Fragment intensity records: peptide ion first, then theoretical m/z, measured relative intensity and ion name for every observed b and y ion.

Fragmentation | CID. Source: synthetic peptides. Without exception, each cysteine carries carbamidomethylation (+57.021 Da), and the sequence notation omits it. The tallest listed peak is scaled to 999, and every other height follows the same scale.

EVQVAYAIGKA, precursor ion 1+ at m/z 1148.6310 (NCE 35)
388.255 10 y(4)
456.245 40 b(4)
459.293 240 y(5)
527.282 120 b(5)
622.356 240 y(6)
690.346 250 b(6)
693.393 180 y(7)
761.383 999 b(7)
792.461 80 y(8)
874.467 769 b(8)
920.520 100 y(9)
931.488 280 b(9)
1019.588 60 y(10)
1059.583 70 b(10)

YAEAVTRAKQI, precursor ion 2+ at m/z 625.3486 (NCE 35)
235.108 100 b(2)
260.160 70 y(2)
364.150 70 b(3)
388.255 40 y(3)
435.187 110 b(4)
443.777 60 y(8)++
459.293 60 y(4)
495.772 30 b(9)++
508.298 170 y(9)++
534.256 50 b(5)
543.817 110 y(10)++
559.801 999 b(10)++
615.394 70 y(5)
716.441 330 y(6)
791.405 80 b(7)
815.510 180 y(7)
862.442 120 b(8)
886.547 180 y(8)
990.537 649 b(9)
1015.589 90 y(9)

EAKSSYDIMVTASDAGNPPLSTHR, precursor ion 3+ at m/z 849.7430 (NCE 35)
252.127 10 b(5)++
307.174 20 y(5)++
312.178 40 y(2)
329.182 40 b(3)
355.701 40 y(6)++
404.227 480 y(7)++
413.226 50 y(3)
416.214 10 b(4)
447.714 10 b(8)++
461.249 70 y(8)++
489.759 40 y(9)++
500.258 160 y(4)
503.246 40 b(5)
513.234 50 b(9)++
525.278 160 y(10)++
562.768 30 b(10)++
582.791 40 y(11)++
613.342 60 y(5)
626.307 80 y(12)++
648.811 50 b(12)++
661.826 100 y(13)++
666.309 60 b(6)
692.327 90 b(13)++
710.394 230 y(6)
712.350 190 y(14)++
749.840 80 b(14)++
761.884 60 y(15)++
781.336 70 b(7)
785.359 140 b(15)++
807.447 999 y(7)
813.869 200 b(16)++
827.404 200 y(16)++
870.891 20 b(17)++
883.946 80 y(17)++
894.420 60 b(8)
919.417 100 b(18)++
921.490 150 y(8)
941.460 70 y(18)++
967.944 40 b(19)++
978.512 240 y(9)
1022.991 100 y(19)++
1024.486 20 b(20)++
1025.461 70 b(9)
1049.549 120 y(10)
1066.507 140 y(20)++
1068.002 20 b(21)++
1110.024 380 y(21)++
1124.529 110 b(10)
1164.576 70 y(11)
1174.071 60 y(22)++
1187.055 30 b(23)++
1209.589 20 y(23)++
1225.577 50 b(11)
1251.608 120 y(12)
1296.614 20 b(12)
1322.645 50 y(13)
1383.646 20 b(13)
1423.692 20 y(14)
1498.673 40 b(14)
1740.775 50 b(17)

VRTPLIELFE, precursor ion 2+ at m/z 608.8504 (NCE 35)
256.177 20 b(2)
295.129 280 y(2)
357.224 40 b(3)
405.248 30 b(7)++
408.213 70 y(3)
461.790 440 b(8)++
535.324 999 b(9)++
537.255 230 y(4)
559.316 30 y(9)++
567.361 90 b(5)
650.340 40 y(5)
680.445 350 b(6)
763.424 20 y(6)
809.488 270 b(7)
860.476 50 y(7)
922.572 639 b(8)
961.524 30 y(8)
1069.641 150 b(9)

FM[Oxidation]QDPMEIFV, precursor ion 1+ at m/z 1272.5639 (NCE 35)
538.197 30 b(4)
735.375 140 y(6)
766.290 40 b(6)
850.401 20 y(7)
895.332 200 b(7)
978.460 40 y(8)
1008.417 999 b(8)
1155.485 470 b(9)